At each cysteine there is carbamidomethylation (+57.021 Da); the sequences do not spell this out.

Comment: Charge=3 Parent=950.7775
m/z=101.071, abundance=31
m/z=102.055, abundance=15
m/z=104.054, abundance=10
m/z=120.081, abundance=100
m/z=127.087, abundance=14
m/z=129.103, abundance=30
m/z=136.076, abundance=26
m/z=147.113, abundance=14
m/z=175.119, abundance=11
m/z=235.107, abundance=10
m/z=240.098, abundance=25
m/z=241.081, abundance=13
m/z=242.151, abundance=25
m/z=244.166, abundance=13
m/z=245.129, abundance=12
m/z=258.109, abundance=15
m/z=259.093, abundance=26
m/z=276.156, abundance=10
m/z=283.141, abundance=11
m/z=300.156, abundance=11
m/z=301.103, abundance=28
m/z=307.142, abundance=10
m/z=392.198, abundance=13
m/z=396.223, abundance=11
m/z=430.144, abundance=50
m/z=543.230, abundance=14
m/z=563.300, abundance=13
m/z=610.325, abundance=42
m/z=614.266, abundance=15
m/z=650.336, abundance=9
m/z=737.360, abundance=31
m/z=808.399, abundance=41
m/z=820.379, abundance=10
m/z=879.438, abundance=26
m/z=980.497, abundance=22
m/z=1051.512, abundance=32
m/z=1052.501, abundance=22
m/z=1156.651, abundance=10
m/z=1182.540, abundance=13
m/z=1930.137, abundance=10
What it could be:
1) (+43.01)-EKLCYVALDFEQEMATAASSSSLEK [90%]
Mods: carbamylation on the N-terminus
Monoisotopic mass: 2849.3099 Da
Mass error: +0.3 ppm
Matched intensity: 57%
Bond coverage: 9 of 24
Assigned peaks:
| m/z | ion |
|---|---|
| 120.081 | Imm-F |
| 808.399 | y8 |
| 1051.512 | y11 |
| 101.071 | Imm-Q |
| 737.360 | y7 |
| 129.103 | y1-H2O |
| 136.076 | Imm-Y |
| 879.438 | y9 |
| 240.098 | internal EQ-H2O |
| 980.497 | y10 |
| 102.055 | Imm-E |
| 258.109 | internal EQ |
| 147.113 | y1 |
| 563.300 | y5 |
| 283.141 | b2-H2O |
| 300.156 | internal ALD |
| 396.223 | b3-H2O |
| 276.156 | y2 |
| 104.054 | Imm-M |
| 650.336 | y6 |

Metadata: Sampled organism(s): Homo sapiens. The peptides come from proteins digested with trypsin. Tandem mass spectra were obtained by HCD.